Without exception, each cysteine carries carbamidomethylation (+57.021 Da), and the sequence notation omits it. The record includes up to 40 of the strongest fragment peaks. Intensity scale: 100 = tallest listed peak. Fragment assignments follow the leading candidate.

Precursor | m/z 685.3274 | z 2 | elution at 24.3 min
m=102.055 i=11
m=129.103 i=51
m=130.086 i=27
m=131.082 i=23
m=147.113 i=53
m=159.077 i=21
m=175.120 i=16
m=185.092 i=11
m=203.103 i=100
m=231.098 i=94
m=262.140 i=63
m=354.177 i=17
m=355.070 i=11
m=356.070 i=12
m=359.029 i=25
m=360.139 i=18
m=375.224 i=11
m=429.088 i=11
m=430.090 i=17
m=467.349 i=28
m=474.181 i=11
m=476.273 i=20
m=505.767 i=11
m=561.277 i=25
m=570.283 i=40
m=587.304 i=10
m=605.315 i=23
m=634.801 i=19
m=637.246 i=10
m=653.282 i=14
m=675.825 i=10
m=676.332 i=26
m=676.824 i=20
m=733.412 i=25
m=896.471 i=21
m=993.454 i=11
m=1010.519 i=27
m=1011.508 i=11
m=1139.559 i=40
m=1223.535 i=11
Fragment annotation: {"147.113": "y1", "262.140": "y2", "375.224": "y3", "476.273": "y4", "605.315": "y5", "733.412": "y6", "896.471": "y7", "1010.519": "y8", "505.767": "y8²⁺", "1139.559": "y9", "570.283": "y9²⁺", "634.801": "y10²⁺", "231.098": "b2", "360.139": "b3", "474.181": "b4", "637.246": "b5", "1223.535": "b10", "129.103": "y1-H2O", "130.086": "y1-NH3", "587.304": "y5-H2O", "561.277": "y9-H2O²⁺", "203.103": "a2", "676.332": "precursor-H2O²⁺", "676.824": "precursor-NH3²⁺", "102.055": "imm(E)"}
Candidate: TEENYKETIDK [99%]
Modified residues: none; Chemical formula: C58H92N14O24; Monoisotopic mass: 1368.6409 Da; Mass error: -0.5 ppm; Intensity explained: 76%; Bond coverage: 10 of 10; Source protein: Ribulose-phosphate 3-epimerase (RPE, D8LBH8); Observed mass: 1368.640 Da; Order not fixed by the main ion series: none

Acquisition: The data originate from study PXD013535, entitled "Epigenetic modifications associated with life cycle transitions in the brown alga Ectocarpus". The biological source of the sample is Ectocarpus siliculosus. Conditions of this sample: strain: Ec32; material: histones from isolated nuclei; extract: acid-extracted histones, SDS-PAGE gel band, protease digest. For digestion, trypsin was used. Acquisition details: instrument Q Exactive HF-X, fragmentation HCD.